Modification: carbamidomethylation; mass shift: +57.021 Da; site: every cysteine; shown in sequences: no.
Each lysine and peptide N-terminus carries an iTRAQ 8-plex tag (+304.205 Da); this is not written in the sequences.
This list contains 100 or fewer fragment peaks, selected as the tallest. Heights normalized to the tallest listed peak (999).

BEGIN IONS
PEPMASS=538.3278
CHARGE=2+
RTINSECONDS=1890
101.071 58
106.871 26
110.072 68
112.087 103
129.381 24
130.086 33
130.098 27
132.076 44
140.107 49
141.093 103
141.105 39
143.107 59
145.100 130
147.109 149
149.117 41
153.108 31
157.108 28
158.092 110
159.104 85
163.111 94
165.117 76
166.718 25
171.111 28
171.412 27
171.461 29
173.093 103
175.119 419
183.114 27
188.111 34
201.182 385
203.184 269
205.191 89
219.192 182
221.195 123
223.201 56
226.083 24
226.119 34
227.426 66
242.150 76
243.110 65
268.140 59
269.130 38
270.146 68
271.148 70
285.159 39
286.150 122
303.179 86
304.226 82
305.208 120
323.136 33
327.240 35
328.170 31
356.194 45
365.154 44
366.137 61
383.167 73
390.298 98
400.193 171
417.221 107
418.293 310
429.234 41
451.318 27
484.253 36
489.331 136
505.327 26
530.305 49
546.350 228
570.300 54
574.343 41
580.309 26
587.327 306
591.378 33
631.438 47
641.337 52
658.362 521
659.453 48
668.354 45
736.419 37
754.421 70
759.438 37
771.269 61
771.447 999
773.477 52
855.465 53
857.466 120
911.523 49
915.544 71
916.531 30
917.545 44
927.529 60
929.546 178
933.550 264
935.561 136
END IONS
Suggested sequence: LAGLNQR, very strong
Formula: C39[13C]7H82N15[15N]O13
Theoretical neutral mass: 1074.6452 Da
Error: -3.9 ppm
Backbone bonds with an ion: 6 of 6
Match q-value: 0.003
Order not fixed by the main ion series: none
Marked peaks: 658.362 [y6] | 175.119 [y1] | 418.293 [b1] | 587.327 [y5] | 546.350 [b3] | 400.193 [y3-NH3] | 489.331 [b2] | 286.150 [y2-NH3] | 158.092 [y1-NH3] | 417.221 [y3] | 112.087 [imm R-NH3] | 390.298 [a1] | 303.179 [y2] | 242.150 [internal-AGL] | 101.071 [imm Q] | 570.300 [y5-NH3] | 641.337 [y6-NH3] | 773.477 [b5] | 530.305 [y4] | 356.194 [internal-LNQ] | 157.108 [y1-H2O]

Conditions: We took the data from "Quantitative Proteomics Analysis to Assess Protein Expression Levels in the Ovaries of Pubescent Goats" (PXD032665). Biological source: Capra hircus. Recorded for this sample: strain: Anhui white goat; material: ovary; itraq mix: prepubertal and pubertal ovaries. Proteins were cut into peptides with trypsin. MS/MS acquired on Q Exactive HF.